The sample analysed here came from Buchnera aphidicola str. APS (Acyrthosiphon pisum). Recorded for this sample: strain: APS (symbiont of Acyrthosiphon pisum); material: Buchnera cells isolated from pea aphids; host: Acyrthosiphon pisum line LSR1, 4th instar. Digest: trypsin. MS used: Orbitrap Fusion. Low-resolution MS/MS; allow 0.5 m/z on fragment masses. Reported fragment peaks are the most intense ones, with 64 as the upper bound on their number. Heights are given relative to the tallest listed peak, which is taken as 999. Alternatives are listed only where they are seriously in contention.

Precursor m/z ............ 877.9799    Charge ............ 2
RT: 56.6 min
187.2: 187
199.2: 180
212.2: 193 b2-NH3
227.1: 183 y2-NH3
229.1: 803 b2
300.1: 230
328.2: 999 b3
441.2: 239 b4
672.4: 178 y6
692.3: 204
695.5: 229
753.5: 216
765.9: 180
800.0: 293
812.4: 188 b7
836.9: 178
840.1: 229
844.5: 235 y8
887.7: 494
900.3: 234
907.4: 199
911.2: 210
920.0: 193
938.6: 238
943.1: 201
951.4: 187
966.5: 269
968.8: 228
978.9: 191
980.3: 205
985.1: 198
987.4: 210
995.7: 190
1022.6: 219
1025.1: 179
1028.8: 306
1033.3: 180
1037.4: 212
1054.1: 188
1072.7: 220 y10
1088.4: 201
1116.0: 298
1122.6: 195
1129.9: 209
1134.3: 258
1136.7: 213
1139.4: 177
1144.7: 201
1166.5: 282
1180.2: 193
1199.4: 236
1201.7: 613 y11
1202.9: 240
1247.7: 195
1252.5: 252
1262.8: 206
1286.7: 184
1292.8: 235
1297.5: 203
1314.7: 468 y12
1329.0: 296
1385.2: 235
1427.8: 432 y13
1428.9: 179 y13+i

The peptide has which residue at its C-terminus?
It is lysine (K).

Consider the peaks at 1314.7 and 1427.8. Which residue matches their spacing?
The difference is 113.1, which corresponds to leucine or isoleucine (L/I), residue mass 113.1.

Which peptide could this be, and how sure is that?
* NNVLIEEVTALVESPK (0.99)

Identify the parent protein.
Glycine--tRNA ligase beta subunit (glyS, P57235), residues 244 to 259.

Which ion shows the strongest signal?
mz=328.2; ion=b3; description=the first 3 residues (NNV), charge 1+